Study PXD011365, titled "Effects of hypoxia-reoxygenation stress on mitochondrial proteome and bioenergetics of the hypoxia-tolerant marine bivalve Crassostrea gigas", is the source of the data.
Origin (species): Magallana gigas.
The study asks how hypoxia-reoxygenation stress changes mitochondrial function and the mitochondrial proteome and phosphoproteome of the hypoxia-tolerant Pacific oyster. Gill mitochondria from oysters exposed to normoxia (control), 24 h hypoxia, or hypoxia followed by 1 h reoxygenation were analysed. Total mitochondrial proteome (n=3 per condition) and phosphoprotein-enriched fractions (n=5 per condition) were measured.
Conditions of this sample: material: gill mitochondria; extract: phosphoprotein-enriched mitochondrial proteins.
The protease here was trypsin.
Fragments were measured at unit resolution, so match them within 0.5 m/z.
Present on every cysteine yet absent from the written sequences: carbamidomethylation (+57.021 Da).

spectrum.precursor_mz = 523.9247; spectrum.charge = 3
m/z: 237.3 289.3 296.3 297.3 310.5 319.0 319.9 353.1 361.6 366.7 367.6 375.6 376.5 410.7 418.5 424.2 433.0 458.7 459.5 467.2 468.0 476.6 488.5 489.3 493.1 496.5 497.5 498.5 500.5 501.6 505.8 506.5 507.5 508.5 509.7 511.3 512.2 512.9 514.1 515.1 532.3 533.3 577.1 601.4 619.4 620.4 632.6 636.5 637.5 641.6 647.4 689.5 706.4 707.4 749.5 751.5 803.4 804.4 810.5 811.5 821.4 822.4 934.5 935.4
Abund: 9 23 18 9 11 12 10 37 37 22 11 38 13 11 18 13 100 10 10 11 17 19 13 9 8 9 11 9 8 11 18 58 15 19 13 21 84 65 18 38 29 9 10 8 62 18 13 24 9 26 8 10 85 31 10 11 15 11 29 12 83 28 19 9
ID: HKEIQIDSSNENR - very high
PTMs: none | Molecular formula: C63H104N22O25 | Error: -1.3 ppm | Bonds covered: 7 of 12 | Measured neutral mass: 1568.752 Da | Order not fixed by the main ion series: H1-Q5, N12-R13
Fragment assignments: 433.0 is b7^2, 706.4 is y6, 821.4 is y7, 619.4 is y5, 375.6 is b6^2, 707.4 is y6 M+1, 532.3 is y4, 822.4 is y7 M+1, 641.6 is b11^2, 636.5 is b5, 289.3 is y2, 476.6 is b8^2, 934.5 is y8, 620.4 is y5 M+1, 632.6 is b11-H2O^2, 319.0 is b5^2, 749.5 is b6, 577.1 is b10^2, 533.3 is y4 M+1, 935.4 is y8 M+1, 637.5 is b5 M+1, 601.4 is y5-H2O